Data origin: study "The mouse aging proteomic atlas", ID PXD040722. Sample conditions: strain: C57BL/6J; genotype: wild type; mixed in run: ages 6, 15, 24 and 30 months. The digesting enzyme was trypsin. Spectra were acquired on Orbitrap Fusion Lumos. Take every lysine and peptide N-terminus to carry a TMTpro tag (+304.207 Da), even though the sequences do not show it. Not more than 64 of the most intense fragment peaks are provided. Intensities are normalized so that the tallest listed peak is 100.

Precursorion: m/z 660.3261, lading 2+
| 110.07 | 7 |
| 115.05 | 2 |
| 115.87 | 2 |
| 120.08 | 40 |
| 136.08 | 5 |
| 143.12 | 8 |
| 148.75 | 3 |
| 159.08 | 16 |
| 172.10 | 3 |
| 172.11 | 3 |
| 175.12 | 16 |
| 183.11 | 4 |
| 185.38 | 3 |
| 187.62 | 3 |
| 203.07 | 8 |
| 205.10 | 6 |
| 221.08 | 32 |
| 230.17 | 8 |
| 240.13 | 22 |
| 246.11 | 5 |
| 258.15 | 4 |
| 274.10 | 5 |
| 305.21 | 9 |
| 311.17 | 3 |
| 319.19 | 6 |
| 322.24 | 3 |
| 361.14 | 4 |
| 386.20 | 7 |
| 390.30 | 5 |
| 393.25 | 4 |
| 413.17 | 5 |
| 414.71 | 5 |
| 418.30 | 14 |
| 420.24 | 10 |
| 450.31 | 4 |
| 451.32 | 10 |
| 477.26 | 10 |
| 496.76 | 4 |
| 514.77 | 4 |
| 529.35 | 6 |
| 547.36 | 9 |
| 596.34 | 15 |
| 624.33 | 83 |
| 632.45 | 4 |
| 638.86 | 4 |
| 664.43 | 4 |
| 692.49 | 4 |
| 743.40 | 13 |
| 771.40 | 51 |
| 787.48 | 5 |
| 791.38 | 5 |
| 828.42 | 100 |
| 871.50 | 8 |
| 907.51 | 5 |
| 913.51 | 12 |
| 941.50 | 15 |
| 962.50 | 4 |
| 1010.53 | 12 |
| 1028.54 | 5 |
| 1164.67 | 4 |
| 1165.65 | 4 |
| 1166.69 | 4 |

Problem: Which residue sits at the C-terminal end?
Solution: That is aspartate (D).

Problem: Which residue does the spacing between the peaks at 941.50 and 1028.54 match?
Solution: The gap comes to 87.04. The residue that fits is serine (S), residue mass 87.03.

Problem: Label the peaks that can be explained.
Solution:
221.08 → y2 +SD
420.24 → b1 +D
477.26 → b2 +G
624.33 → b3 +F
771.40 → b4 +F
828.42 → b5 +G
941.50 → b6 +L
1028.54 → b7 +S
203.07 → y2-H2O
274.10 → y3-H2O
361.14 → y4-H2O
1010.53 → b7-H2O
596.34 → a3
743.40 → a4
913.51 → a6
159.08 → SA internal
205.10 → GF internal
240.13 → GLS-H2O internal
246.11 → SAS internal
258.15 → GLS internal
120.08 → F immonium
305.21 → cleaved tag

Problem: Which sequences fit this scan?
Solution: DGFFGLSASD [99%]

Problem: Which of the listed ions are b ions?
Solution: b1, b2, b3, b4, b5, b6 and b7.

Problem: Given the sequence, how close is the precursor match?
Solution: That is an error of +0.8 ppm, since the calculated m/z is 660.3256.

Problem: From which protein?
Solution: Laminin subunit beta-2 (Lamb2, Q61292), residues 457 to 466.

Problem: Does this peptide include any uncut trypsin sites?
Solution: There are none.